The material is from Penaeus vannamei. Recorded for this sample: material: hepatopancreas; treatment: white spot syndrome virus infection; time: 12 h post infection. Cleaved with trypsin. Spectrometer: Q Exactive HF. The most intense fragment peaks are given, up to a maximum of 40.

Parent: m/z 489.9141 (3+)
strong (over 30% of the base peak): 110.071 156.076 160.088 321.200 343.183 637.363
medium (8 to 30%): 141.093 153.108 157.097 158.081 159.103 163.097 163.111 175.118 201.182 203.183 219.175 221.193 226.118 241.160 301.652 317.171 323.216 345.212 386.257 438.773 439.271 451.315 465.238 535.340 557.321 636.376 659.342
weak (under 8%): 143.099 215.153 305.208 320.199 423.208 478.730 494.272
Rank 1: (itraq8)-C(cam)HAETAPQIH (0.30)
Measured neutral mass: 1466.720 Da
Ions assigned: [(156.076, "y1"), (494.272, "y4"), (465.238, "b1"), (301.652, "b2^2+"), (478.730, "b6-H2O^2+"), (110.071, "imm(H)")]